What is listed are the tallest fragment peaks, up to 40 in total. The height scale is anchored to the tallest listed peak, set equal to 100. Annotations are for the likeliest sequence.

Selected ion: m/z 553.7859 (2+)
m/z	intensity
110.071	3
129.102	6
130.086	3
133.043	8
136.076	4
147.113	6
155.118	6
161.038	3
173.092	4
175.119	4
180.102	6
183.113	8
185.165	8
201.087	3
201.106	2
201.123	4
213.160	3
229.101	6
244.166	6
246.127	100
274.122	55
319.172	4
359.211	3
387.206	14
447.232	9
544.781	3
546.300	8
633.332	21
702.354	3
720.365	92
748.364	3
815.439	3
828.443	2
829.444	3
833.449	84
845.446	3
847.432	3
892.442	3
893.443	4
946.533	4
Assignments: 175.119 [y1+], 319.172 [y3+], 447.232 [y4+], 546.300 [y5+], 633.332 [y6+], 720.365 [y7+], 833.449 [y8+], 946.533 [y9+], 274.122 [b2+], 387.206 [b3+], 702.354 [y7-H2O+], 815.439 [y8-H2O+], 133.043 [a1+], 246.127 [a2+], 359.211 [a3+], 544.781 [p-H2O++], 183.113 [internal-IS-H2O], 201.123 [internal-IS]
What it could be:
  C[Carbamidomethyl]LISSVQSGR | 0.99
Modifications: carbamidomethylation on C1 | Calculated monoisotopic mass: 1105.5550 Da | Precursor mass error: +2.0 ppm | Matched intensity: 83% | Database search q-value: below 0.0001 | Source protein: Peptidase, U32 family (SMUL_2299, A0AA86APS6) | Position in protein: 178-187 | Neutral mass: 1105.557 Da | Stretches of unproven order: S8-G9

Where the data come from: Species listed for the study: Sulfurospirillum multivorans and Sulfurospirillum cavolei NBRC 109482. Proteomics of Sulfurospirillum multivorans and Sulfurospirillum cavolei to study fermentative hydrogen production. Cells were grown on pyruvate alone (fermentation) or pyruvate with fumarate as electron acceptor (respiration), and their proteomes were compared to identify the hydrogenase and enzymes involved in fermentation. Sample details: material: cells; extract: crude extract, short SDS gel cleanup. Digest: trypsin. For these measurements the instrument was Orbitrap Fusion and fragmentation was done by HCD.